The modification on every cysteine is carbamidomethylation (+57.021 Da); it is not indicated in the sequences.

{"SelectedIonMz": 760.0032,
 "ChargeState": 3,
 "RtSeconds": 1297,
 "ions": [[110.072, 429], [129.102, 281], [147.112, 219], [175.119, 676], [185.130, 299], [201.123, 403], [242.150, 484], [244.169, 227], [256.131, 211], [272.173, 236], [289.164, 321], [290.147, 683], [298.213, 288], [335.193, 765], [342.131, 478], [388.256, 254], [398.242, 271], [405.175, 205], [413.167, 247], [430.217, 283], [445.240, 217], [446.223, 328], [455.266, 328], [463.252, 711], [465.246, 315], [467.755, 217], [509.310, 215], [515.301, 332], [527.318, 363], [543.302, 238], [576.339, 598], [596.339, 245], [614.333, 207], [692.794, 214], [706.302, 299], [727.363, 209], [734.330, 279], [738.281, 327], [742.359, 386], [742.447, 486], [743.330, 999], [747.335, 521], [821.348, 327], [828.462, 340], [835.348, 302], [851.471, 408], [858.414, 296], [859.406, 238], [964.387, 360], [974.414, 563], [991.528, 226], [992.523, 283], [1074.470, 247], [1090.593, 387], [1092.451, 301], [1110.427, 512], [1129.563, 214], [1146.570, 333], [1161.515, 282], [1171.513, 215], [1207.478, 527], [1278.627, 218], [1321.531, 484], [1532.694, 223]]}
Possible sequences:
- AAGHICHPLCSSEGCWGPGPK, 0.90
PTMs: only the fixed ones; Chemical formula: C96H144N30O29S3; Mass error: +0.0 ppm; Explained intensity: 15%; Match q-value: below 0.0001; Protein: Receptor protein-tyrosine kinase (EGFR, A0A3Q1MHB0); Species: Bos taurus; Precursor neutral mass: 2276.988 Da; Order not shown by the fragments: A1-H7, P8-L9, S12-W16, P18-G19
Ion assignments: 747.335: b7 | 1321.531: y12 | 110.072: H immonium | 455.266: y5 | 1161.515: y11 | 129.102: y1-H2O | 398.242: y4 | 1074.470: y10 | 244.169: y2 | 147.112: y1

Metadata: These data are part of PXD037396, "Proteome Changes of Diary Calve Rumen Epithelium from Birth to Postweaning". The specimen is from Bos taurus. The study follows how the rumen epithelium of dairy calves changes in protein make-up from birth to after weaning. Male Holstein calves were sampled at day 0, 30, 60 and 90 of age, five per age. Their rumen epithelium was profiled by label-free shotgun proteomics. Recorded for this sample: strain: Holstein; material: rumen epithelium. Proteins were proteolysed with trypsin. Fragmentation by HCD; spectra measured on Q Exactive HF.